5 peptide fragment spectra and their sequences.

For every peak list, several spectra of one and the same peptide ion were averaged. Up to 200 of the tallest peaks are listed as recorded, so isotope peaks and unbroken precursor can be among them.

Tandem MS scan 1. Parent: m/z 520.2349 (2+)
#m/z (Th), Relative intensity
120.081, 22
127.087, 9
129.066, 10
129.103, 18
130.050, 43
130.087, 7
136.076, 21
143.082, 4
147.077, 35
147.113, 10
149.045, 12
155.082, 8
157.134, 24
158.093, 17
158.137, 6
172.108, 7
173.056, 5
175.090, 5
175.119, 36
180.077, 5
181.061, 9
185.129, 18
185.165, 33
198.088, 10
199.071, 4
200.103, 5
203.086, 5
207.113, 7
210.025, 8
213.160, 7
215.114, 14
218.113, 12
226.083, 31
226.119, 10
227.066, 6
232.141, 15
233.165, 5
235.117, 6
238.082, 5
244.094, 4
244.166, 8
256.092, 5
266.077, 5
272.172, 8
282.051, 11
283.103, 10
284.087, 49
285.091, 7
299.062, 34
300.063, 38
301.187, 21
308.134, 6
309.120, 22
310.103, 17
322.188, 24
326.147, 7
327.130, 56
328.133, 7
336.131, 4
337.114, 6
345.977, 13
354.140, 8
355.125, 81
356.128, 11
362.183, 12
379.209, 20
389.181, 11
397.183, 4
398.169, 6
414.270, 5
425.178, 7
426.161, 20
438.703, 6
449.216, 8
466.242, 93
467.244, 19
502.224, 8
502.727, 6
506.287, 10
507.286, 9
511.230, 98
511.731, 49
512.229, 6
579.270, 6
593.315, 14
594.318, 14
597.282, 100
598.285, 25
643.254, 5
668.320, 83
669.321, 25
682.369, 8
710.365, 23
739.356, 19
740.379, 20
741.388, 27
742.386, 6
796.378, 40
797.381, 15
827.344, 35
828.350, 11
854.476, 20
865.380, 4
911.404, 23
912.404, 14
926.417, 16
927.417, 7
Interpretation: QN(deam)GAAMSFGR
Confidence: confident
Elemental formula: C42H66N14O15S
Assigned peaks: 120.081: immonium F, 129.066: int(GA), 143.082: int(AA), 158.093: y1-NH3+, 173.056: int(N(deam)G), 175.090: int(AM-CO), 175.119: y1+, 200.103: int(GAA), 203.086: int(AM), 215.114: y2-NH3+, 226.083: b2-H2O+, 227.066: b2-NH3+, 232.141: y2+, 244.094: b2+, 283.103: b3-H2O+, 284.087: b3-NH3+, 285.091: b3-NH3+ isotope, 326.147: y6-NH3++, 354.140: b4-H2O+, 355.125: b4-NH3+, 356.128: b4-NH3+ isotope, 362.183: y3-NH3+, 379.209: y3+, 425.178: b5-H2O+, 426.161: b5-NH3+, 449.216: y4-NH3+, 466.242: y4+, 467.244: y4+ isotope, 511.230: precursor-H2O++, 511.731: precursor-H2O++ isotope, 512.229: precursor-H2O++ 2nd isotope, 579.270: y5-H2O+, 597.282: y5+, 598.285: y5+ isotope, 643.254: b7-H2O+, 668.320: y6+, 669.321: y6+ isotope, 739.356: y7+, 796.378: y8+, 797.381: y8+ isotope, 911.404: y9+, 912.404: y9+ isotope

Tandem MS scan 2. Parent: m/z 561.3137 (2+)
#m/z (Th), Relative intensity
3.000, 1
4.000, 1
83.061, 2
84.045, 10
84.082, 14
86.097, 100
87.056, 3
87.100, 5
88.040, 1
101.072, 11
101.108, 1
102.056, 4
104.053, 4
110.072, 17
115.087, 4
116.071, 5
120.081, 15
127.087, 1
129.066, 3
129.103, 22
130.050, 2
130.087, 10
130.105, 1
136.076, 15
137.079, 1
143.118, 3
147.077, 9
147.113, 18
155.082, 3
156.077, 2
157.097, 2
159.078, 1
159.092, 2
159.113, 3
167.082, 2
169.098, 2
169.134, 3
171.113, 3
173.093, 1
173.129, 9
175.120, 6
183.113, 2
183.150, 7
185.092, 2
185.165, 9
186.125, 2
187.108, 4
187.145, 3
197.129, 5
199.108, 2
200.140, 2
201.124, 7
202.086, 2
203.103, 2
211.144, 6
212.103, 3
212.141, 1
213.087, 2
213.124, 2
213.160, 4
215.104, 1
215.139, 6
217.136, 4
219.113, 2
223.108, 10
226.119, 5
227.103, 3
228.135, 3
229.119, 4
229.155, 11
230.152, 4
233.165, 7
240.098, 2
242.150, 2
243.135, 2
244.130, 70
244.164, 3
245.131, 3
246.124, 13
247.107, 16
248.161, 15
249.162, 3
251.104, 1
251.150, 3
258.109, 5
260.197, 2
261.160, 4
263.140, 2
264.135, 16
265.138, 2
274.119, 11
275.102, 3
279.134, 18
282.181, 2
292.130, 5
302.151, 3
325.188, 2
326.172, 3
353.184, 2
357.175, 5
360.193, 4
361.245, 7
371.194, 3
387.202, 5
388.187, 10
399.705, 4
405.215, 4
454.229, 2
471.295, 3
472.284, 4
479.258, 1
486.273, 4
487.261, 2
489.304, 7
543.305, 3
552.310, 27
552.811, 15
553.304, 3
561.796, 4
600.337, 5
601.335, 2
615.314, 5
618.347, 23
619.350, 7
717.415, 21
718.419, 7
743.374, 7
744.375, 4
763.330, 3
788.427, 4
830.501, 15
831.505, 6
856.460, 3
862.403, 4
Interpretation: QYLVEQLTK
Confidence: confident
Elemental formula: C51H84N12O16
Assigned peaks: 84.045: immonium E-H2O, 84.082: immonium K-NH3, 86.097: immonium L/I, 87.100: immonium L/I isotope, 101.072: a1+, 101.108: immonium K, 102.056: immonium E, 129.103: y1-H2O+, 130.087: y1-NH3+, 130.105: y1-H2O+ isotope, 136.076: immonium Y, 137.079: immonium Y isotope, 147.113: y1+, 185.165: int(LV-CO), 187.145: int(LT-CO), 197.129: int(LT-H2O), 201.124: int(VE-CO), 213.160: int(LV), 215.139: int(LT), 229.119: int(VE), 230.152: y2-H2O+, 240.098: int(EQ-H2O), 242.150: int(QL), 248.161: y2+, 249.162: y2+ isotope, 258.109: int(EQ), 264.135: a2+, 265.138: a2+ isotope, 274.119: b2-H2O+, 275.102: b2-NH3+, 292.130: b2+, 353.184: int(EQL-H2O), 357.175: int(VEQ), 361.245: y3+, 371.194: int(EQL), 387.202: b3-H2O+, 388.187: b3-NH3+, 405.215: b3+, 471.295: y4-H2O+, 486.273: b4-H2O+, 487.261: b4-NH3+, 489.304: y4+, 552.310: precursor-H2O++, 552.811: precursor-H2O++ isotope, 553.304: precursor-H2O++ 2nd isotope, 600.337: y5-H2O+, 601.335: y5-H2O+ isotope, 615.314: b5-H2O+, 618.347: y5+, 619.350: y5+ isotope, 717.415: y6+, 718.419: y6+ isotope, 743.374: b6-H2O+, 744.375: b6-H2O+ isotope, 830.501: y7+, 831.505: y7+ isotope, 856.460: b7-H2O+

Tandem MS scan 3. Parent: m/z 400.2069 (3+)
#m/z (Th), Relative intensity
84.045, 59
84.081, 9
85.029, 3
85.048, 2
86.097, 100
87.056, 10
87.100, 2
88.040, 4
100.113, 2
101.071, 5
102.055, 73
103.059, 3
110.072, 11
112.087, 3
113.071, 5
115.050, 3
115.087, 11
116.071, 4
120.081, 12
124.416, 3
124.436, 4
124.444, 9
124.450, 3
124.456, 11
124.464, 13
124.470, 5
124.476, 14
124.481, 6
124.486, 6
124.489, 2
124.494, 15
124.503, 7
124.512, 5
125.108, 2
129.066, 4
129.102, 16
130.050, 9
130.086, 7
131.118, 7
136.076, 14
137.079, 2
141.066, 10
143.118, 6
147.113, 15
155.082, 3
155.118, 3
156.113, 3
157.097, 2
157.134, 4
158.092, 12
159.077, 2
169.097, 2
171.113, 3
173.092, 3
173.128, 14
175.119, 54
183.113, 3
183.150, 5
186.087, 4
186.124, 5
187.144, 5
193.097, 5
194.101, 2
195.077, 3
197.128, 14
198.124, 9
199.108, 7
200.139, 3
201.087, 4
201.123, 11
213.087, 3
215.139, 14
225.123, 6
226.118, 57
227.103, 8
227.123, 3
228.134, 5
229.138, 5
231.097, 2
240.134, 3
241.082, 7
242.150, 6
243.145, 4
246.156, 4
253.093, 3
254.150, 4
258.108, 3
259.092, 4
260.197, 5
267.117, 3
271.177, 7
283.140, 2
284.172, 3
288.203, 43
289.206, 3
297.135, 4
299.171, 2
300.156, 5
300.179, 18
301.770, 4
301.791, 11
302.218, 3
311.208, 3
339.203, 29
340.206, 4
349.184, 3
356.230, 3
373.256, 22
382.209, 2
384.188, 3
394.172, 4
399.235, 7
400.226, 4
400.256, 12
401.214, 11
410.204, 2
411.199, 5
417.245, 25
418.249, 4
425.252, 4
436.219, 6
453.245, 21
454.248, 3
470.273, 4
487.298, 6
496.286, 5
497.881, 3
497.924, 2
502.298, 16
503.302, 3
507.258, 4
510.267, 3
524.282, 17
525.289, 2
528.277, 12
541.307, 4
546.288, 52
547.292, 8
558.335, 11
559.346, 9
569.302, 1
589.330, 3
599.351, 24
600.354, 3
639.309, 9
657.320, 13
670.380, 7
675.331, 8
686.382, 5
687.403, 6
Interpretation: PQINAEEEIR
Confidence: confident
Elemental formula: C50H83N15O19
Assigned peaks: 84.045: immonium E-H2O, 85.048: immonium E-H2O isotope, 86.097: immonium L/I, 87.056: immonium N, 87.100: immonium L/I isotope, 101.071: immonium Q, 102.055: immonium E, 103.059: immonium E isotope, 112.087: immonium R-NH3, 158.092: y1-NH3+, 175.119: y1+, 198.124: a2+, 226.118: b2+, 227.123: b2+ isotope, 271.177: y2-NH3+, 288.203: y2+, 289.206: y2+ isotope, 299.171: int(INA), 311.208: a3+, 339.203: b3+, 340.206: b3+ isotope, 399.235: y3-H2O+, 417.245: y3+, 418.249: y3+ isotope, 425.252: a4+, 436.219: b4-NH3+, 453.245: b4+, 454.248: b4+ isotope, 496.286: a5+, 507.258: b5-NH3+, 524.282: b5+, 525.289: b5+ isotope, 528.277: y4-H2O+, 546.288: y4+, 547.292: y4+ isotope, 657.320: y5-H2O+, 675.331: y5+

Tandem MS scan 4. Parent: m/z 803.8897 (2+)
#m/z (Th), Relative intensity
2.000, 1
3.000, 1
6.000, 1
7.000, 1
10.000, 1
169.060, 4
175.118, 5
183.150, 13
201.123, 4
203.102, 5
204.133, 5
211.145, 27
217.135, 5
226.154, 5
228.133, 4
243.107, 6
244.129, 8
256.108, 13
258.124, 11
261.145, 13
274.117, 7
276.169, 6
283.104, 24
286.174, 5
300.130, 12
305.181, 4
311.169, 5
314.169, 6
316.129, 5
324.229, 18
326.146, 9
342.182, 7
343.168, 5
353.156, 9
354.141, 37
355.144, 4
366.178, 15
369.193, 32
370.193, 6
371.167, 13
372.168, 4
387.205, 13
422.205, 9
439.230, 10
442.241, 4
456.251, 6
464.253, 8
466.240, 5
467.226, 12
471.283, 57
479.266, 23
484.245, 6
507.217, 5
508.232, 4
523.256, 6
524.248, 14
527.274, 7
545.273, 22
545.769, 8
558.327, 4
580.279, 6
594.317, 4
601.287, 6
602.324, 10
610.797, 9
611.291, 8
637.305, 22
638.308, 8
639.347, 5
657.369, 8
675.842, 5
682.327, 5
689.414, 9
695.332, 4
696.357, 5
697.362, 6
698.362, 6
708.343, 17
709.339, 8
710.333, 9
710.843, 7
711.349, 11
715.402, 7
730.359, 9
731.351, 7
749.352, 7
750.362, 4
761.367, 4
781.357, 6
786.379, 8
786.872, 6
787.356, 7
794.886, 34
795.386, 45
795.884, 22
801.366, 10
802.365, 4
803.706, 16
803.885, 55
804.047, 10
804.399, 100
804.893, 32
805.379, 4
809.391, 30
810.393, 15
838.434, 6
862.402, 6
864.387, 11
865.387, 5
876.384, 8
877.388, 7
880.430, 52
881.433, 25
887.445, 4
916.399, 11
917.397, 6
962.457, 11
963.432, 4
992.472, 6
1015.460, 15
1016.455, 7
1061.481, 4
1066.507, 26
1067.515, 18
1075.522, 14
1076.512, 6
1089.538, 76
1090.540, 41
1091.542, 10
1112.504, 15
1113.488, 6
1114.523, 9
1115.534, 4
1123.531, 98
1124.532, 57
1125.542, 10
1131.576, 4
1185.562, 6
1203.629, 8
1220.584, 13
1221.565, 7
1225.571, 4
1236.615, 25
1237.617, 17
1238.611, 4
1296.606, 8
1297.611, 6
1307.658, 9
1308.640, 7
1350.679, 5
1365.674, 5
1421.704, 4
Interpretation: QGNALGWATAGGSGFRG
Confidence: confident
Elemental formula: C69H103N23O22
Assigned peaks: 169.060: b2-NH3+, 243.107: int(GNA), 244.129: int(ATA), 258.124: int(WA), 283.104: b3-NH3+, 300.130: b3+, 343.168: a4+, 353.156: b4-H2O+, 354.141: b4-NH3+, 355.144: b4-NH3+ isotope, 371.167: b4+, 372.168: b4+ isotope, 456.251: a5+, 466.240: b5-H2O+, 467.226: b5-NH3+, 484.245: b5+, 523.256: y5+, 524.248: b6-NH3+, 580.279: y6+, 637.305: y7+, 638.308: y7+ isotope, 708.343: y8+, 709.339: y8+ isotope, 710.333: b7-NH3+, 711.349: y15++, 731.351: y16-NH3++, 781.357: b8-NH3+, 794.886: precursor-H2O++, 795.386: precursor-NH3++, 795.884: precursor-NH3++ isotope, 803.885: precursor++, 804.399: precursor++ isotope, 804.893: precursor++ 2nd isotope, 809.391: y9+, 810.393: y9+ isotope, 880.430: y10+, 881.433: y10+ isotope, 1066.507: y11+, 1067.515: y11+ isotope, 1123.531: y12+, 1124.532: y12+ isotope, 1125.542: y12+ 2nd isotope, 1236.615: y13+, 1237.617: y13+ isotope, 1238.611: y13+ 2nd isotope, 1307.658: y14+, 1421.704: y15+

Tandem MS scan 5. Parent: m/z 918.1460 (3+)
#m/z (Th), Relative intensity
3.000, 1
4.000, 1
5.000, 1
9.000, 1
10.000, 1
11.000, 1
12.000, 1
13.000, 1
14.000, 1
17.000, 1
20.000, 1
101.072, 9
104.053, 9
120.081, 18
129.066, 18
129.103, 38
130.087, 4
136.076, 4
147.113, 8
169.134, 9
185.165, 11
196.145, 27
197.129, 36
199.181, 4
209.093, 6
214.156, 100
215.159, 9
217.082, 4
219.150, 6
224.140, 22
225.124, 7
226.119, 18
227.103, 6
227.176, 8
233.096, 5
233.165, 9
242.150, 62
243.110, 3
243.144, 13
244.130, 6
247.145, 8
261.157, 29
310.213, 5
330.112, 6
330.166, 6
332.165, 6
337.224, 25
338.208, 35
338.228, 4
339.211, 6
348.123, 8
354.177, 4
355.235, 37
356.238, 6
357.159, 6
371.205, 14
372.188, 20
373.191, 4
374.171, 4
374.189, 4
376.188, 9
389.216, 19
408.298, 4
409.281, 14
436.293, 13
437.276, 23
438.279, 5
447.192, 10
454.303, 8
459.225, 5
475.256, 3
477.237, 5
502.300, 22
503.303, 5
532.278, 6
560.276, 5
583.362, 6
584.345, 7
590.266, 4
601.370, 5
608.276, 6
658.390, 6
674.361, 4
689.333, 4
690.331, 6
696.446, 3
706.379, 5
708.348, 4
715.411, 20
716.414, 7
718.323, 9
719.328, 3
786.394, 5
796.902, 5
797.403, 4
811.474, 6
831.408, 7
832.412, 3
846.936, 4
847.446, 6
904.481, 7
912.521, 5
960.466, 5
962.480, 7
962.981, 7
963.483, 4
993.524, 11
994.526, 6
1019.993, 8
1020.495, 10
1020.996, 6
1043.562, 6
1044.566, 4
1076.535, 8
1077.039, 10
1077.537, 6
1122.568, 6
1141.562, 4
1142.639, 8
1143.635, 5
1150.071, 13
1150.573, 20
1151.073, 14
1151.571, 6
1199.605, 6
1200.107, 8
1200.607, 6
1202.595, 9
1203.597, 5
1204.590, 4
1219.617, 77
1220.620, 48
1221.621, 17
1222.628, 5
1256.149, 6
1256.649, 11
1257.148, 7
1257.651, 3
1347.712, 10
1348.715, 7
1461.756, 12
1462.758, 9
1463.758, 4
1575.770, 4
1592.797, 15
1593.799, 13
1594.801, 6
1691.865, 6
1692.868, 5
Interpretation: QILVFLDTMVMNKPEFMGGVIQNK
Confidence: confident
Elemental formula: C124H202N30O34S3
Assigned peaks: 101.072: a1+, 104.053: immonium M, 120.081: immonium F, 129.103: y1-H2O+, 130.087: y1-NH3+, 147.113: y1+, 199.181: int(IL-CO), 209.093: int(PE-H2O), 214.156: a2+, 215.159: a2+ isotope, 217.082: int(DT), 219.150: int(VF-CO), 224.140: b2-H2O+, 225.124: b2-NH3+, 227.103: int(PE), 227.176: int(IL), 233.096: int(TM), 242.150: b2+, 243.110: int(QN), 243.144: y2-H2O+, 244.130: y2-NH3+, 247.145: int(VF), 261.157: y2+, 330.112: int(DTM-H2O), 330.166: int(LDT), 332.165: int(TMV), 337.224: b3-H2O+, 338.208: b3-NH3+, 338.228: b3-H2O+ isotope, 339.211: b3-NH3+ isotope, 348.123: int(DTM), 355.235: b3+, 356.238: b3+ isotope, 371.205: y3-H2O+, 372.188: y3-NH3+, 373.191: y3-NH3+ isotope, 374.171: int(PEF), 374.189: int(MNK), 376.188: int(FLD), 389.216: y3+, 436.293: b4-H2O+, 437.276: b4-NH3+, 438.279: b4-NH3+ isotope, 447.192: int(DTMV), 454.303: b4+, 475.256: int(VFLD), 477.237: int(FLDT), 502.300: y4+, 503.303: y4+ isotope, 583.362: b5-H2O+, 584.345: b5-NH3+, 601.370: b5+, 658.390: y6+, 674.361: y12++, 696.446: b6-H2O+, 715.411: y7+, 716.414: y7+ isotope, 796.902: y14++, 797.403: y14++ isotope, 811.474: b7-H2O+, 912.521: b8-H2O+, 962.480: y17++, 962.981: y17++ isotope, 963.483: y17++ 2nd isotope, 993.524: y9+, 994.526: y9+ isotope, 1019.993: y18++, 1020.495: y18++ isotope, 1020.996: y18++ 2nd isotope, 1043.562: b9-H2O+, 1044.566: b9-H2O+ isotope, 1076.535: b19++, 1077.039: b19++ isotope, 1077.537: b19++ 2nd isotope, 1122.568: y10+, 1141.562: y20-NH3++, 1142.639: b10-H2O+, 1143.635: b10-H2O+ isotope, 1150.071: y20++, 1150.573: y20++ isotope, 1151.073: y20++ 2nd isotope, 1151.571: y20++ 3rd isotope, 1199.605: y21++, 1200.107: y21++ isotope, 1200.607: y21++ 2nd isotope, 1202.595: y11-NH3+, 1203.597: y11-NH3+ isotope, 1204.590: y11-NH3+ 2nd isotope, 1219.617: y11+, 1220.620: y11+ isotope, 1221.621: y11+ 2nd isotope, 1222.628: y11+ 3rd isotope, 1256.149: y22++, 1256.649: y22++ isotope, 1257.148: y22++ 2nd isotope, 1257.651: y22++ 3rd isotope, 1347.712: y12+, 1348.715: y12+ isotope, 1461.756: y13+, 1462.758: y13+ isotope, 1463.758: y13+ 2nd isotope, 1575.770: y14-NH3+, 1592.797: y14+, 1593.799: y14+ isotope, 1594.801: y14+ 2nd isotope, 1691.865: y15+, 1692.868: y15+ isotope

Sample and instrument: The sample was sourced from Escherichia coli. Fragmented by HCD.